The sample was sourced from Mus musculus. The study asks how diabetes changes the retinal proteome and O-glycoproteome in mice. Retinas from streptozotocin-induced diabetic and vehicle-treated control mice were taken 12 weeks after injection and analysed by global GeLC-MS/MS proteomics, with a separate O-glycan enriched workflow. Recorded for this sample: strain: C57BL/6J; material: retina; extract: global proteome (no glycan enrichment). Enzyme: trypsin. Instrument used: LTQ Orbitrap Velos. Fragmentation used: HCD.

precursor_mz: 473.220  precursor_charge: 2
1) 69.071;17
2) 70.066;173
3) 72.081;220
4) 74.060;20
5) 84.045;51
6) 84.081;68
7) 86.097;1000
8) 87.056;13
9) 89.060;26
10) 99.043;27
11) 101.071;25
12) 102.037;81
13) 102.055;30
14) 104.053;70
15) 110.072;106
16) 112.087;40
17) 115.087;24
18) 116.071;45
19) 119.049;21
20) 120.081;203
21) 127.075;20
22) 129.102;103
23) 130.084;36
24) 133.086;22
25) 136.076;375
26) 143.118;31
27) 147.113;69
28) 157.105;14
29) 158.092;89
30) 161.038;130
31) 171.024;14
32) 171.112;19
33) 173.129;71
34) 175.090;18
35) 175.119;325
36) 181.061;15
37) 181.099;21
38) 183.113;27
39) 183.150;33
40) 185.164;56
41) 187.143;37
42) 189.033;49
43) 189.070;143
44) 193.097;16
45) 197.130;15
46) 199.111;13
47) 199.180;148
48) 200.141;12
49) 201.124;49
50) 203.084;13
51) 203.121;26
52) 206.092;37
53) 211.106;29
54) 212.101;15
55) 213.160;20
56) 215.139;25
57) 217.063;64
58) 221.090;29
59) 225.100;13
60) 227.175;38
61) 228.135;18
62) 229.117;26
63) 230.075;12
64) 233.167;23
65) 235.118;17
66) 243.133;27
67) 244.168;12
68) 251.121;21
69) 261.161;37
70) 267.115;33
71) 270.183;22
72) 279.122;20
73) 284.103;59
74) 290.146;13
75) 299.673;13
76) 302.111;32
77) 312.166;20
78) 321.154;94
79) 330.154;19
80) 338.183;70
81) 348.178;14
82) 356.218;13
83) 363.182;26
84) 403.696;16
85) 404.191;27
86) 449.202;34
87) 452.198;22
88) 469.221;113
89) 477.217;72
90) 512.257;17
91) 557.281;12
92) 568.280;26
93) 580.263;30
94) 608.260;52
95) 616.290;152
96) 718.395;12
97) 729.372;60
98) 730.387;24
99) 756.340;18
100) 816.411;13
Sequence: M(+15.99)S(-18.01)LFMYR
Reliability: strong
Modifications: oxidation on M1 and dehydration on S2
Elemental formula: C43H64N10O10S2
Bonds covered: 5 of 6
Species: Mus musculus
Residues the ladder does not order: M1-S2
Fragment annotation:
imm L/I: 86.097
imm M: 104.053
imm R-17: 112.087
imm F: 120.081
imm Y: 136.076
y1-17: 158.092
y1: 175.119
internal S(-18.01)L: 183.113
a2: 189.070
b2: 217.063
internal LF-28: 233.167
internal LF: 261.161
y2-17: 321.154
b3: 330.154
y2: 338.183
y3-17: 452.198
y3: 469.221
b4: 477.217
a5: 580.263
b5: 608.260
y4: 616.290
y5: 729.372